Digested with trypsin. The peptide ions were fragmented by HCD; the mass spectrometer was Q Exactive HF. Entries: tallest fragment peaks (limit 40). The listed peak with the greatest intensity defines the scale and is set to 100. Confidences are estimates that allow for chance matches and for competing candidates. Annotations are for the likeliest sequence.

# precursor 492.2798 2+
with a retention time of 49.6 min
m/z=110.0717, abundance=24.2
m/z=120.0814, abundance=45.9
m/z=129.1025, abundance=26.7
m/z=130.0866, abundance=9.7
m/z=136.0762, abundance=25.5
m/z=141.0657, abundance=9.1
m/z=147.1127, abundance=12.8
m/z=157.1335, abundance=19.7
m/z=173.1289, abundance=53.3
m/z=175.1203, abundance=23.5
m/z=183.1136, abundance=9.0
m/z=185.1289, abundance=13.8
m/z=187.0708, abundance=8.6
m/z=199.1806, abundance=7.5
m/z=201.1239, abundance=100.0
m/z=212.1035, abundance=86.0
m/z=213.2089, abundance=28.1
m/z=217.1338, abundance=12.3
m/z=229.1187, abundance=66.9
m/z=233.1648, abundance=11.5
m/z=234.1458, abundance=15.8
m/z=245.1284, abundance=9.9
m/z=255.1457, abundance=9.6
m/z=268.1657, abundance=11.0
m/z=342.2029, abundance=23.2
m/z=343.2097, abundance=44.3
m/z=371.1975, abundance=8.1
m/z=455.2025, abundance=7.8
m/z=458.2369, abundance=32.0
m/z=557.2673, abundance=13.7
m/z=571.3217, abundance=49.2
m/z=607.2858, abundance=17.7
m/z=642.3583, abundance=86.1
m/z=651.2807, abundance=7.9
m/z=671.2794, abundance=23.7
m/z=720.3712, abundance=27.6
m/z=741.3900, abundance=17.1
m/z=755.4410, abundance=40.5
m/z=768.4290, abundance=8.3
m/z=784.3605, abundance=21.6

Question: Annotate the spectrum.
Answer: {"175.12": "y1 +R", "343.21": "y3 +AP", "458.24": "y4 +D", "571.32": "y5 +I", "642.36": "y6 +A", "755.44": "y7 +L", "229.12": "b2 +DL", "342.20": "b3 +L", "255.15": "y2-NH3", "201.12": "a2", "157.13": "int. LA-CO", "185.13": "int. LA", "187.07": "int. DA"}

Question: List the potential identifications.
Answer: {"DLLAIDAPR": 0.99}

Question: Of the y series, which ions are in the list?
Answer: y1, y3, y4, y5, y6 and y7.